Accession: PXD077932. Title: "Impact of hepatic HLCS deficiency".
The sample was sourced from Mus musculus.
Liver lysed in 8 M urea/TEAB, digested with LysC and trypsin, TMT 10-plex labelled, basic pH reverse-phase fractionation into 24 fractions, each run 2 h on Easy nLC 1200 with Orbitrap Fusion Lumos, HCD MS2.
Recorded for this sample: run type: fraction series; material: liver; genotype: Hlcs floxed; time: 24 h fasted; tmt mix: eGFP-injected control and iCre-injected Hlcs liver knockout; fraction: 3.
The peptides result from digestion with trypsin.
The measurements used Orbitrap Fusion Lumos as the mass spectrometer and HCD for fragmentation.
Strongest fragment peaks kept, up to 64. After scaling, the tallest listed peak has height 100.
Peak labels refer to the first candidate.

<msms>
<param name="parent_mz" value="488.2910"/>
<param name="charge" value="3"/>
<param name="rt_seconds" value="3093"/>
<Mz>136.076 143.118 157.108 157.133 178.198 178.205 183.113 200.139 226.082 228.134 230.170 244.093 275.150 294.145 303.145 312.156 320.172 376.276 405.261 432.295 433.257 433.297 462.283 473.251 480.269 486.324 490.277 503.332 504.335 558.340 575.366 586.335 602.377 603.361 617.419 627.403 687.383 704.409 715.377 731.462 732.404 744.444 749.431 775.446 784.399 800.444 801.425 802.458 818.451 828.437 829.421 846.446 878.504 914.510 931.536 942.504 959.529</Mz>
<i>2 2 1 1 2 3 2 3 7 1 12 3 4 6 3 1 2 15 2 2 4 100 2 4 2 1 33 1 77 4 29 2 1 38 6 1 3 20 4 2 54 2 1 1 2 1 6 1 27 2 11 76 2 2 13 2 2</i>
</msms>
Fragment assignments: 376.276 y1 +K(+229.16), 433.297 y2 +G, 504.335 y3 +A, 617.419 y4 +L, 731.462 y5 +N, 320.172 b2 +RY, 433.257 b3 +L, 490.277 b4 +G, 603.361 b5 +I, 732.404 b6 +E, 846.446 b7 +N, 959.529 b8 +L, 480.269 b8++, 486.324 y3-H2O, 303.145 b2-NH3, 473.251 b4-NH3, 586.335 b5-NH3, 715.377 b6-NH3, 828.437 b7-H2O, 829.421 b7-NH3, 942.504 b8-NH3, 405.261 a3, 462.283 a4, 575.366 a5, 704.409 a6, 818.451 a7, 931.536 a8, 200.139 int. NL-CO, 226.082 int. EN-H2O, 228.134 int. NL, 244.093 int. EN, 136.076 Imm-Y, 230.170 whole tag
Sequence: RYLGIENLAGK(+229.16)
Match confidence: 99%
Mods: a TMT 6/10/11-plex tag on K11 | Chemical formula: C63[13C]4H112N17[15N]O18 | Matched intensity: 91% | Precursor neutral mass: 1461.851 Da